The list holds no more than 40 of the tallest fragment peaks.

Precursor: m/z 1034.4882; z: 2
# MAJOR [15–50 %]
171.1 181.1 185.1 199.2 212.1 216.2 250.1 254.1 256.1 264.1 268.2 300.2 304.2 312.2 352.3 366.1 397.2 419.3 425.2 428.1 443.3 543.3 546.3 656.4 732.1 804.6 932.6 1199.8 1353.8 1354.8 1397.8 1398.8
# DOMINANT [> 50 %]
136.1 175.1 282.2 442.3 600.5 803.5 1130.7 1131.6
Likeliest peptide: DSAPTTPTS(+79.97)PTEFLTPGLR
Confidence in the match: uncertain
Alternative assignments: DS(+79.97)APTTPTSPTEFLTPGLR (outside chance); DSAPTT(+79.97)PTSPTEFLTPGLR (outside chance); DSAPT(+79.97)TPTSPTEFLTPGLR (outside chance)
Localization is not certain.
Protein match: Sacsin (Sacs, Q9JLC8)
Residues: 4258-4276
Organism: Mus musculus
Measured neutral mass: 2066.962 Da
Ion assignments (best match): 175.1 y1 or a2 | 185.1 b2-18 | 256.1 b3-18 | 425.2 y4-17 | 442.3 y4 | 443.3 y4+i | 543.3 y5 | 600.5 y11-98^2 | 656.4 y6 | 803.5 y7 | 804.6 y7+i | 932.6 y8 | 1130.7 y10 | 1131.6 y10+i | 1199.8 y11-98 | 1397.8 y13-98

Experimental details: In terms of species, the sample is from Mus musculus. Acquisition was done on Orbitrap Fusion Lumos. Fragment tolerance: 0.5 m/z.